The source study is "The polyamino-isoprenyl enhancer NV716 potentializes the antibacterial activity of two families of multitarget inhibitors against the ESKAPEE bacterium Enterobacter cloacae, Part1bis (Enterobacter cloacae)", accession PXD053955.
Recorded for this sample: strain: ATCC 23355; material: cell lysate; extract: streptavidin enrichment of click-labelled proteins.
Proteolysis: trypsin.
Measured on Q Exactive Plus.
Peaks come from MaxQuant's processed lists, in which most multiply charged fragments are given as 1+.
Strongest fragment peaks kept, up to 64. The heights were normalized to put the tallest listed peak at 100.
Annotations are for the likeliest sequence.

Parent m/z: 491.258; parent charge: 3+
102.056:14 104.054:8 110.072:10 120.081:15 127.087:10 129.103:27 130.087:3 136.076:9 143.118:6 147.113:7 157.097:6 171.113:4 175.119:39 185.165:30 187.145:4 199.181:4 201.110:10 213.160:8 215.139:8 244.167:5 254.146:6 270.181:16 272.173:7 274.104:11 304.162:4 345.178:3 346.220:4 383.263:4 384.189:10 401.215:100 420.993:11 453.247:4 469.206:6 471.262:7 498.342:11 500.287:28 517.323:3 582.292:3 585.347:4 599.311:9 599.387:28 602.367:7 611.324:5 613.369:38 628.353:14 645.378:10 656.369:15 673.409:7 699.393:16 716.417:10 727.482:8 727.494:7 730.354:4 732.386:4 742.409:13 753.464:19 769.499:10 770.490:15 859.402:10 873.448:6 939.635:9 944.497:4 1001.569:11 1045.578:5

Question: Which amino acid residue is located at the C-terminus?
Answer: R, arginine.

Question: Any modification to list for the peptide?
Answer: No, nothing to report.

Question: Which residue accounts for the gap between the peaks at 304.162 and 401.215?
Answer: The interval measures 97.053 and matches proline (P), residue mass 97.053.

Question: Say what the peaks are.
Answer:
y1+: 175.12
y2+: 304.16
y3+: 401.22
y3++: 201.11
y4+: 500.29
y5+: 613.37
y6+: 742.41
y7+: 873.45
b4+: 471.26
b5+: 599.31
b6+: 730.35
b7+: 859.40
y3-NH3+: 384.19
b4-H2O+: 453.25
b5-NH3+: 582.29
immonium E: 102.06
immonium M: 104.05

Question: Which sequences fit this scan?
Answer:
#1 DNKLQMELVPER - 0.99

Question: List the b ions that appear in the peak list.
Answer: b4, b5, b6 and b7.

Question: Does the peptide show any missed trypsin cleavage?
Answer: The count is 1, after K3.